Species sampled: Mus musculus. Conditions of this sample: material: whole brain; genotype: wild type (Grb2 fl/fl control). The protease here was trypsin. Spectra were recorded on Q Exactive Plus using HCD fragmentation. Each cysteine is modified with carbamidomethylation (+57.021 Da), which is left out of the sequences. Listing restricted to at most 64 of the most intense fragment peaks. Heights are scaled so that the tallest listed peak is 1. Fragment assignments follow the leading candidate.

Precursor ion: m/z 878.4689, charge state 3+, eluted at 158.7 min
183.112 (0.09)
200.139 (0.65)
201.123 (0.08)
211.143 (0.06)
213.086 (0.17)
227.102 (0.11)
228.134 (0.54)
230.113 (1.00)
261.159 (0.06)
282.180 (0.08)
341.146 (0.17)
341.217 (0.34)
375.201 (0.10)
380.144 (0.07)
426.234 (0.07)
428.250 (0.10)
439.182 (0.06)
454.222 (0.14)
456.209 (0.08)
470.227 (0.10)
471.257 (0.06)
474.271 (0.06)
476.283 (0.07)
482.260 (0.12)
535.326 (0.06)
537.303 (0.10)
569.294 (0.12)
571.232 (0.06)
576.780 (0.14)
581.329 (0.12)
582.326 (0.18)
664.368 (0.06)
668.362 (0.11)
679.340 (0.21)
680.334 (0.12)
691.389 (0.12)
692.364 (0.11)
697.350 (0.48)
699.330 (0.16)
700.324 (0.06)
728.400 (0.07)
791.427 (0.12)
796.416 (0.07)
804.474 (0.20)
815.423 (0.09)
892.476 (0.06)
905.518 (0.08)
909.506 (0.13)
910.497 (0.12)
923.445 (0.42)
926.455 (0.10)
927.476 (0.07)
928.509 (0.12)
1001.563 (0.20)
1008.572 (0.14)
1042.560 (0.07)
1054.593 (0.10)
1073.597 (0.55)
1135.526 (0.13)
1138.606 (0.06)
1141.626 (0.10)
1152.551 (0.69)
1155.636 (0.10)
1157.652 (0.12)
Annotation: 230.113: y2+, 456.209: y4+, 571.232: y5+, 699.330: y6+, 926.455: y8+, 1152.551: y10+, 576.780: y10++, 228.134: b2+, 341.217: b3+, 428.250: b4+, 909.506: b9+, 1008.572: b10+, 1155.636: b11+, 213.086: y2-NH3+, 341.146: y3-H2O+, 439.182: y4-NH3+, 1135.526: y10-NH3+, 892.476: b9-NH3+, 1138.606: b11-NH3+, 200.139: a2+, 183.112: int IS-H2O, 201.123: int IS, 227.102: int PE, 261.159: int FL, 375.201: int FLN, 470.227: int KDPE, 471.257: int NLKD, 474.271: int VFLN, 482.260: int PDLGV, 581.329: int PDLGVV, 582.326: int PENLK, 697.350: int PENLKD
Best candidate: NLISPDLGVVFLNVPENLKDPEPN 0.95
PTMs: none | Bond coverage: 12 of 23 | Protein's organism: Mus musculus | Precursor neutral mass: 2632.385 Da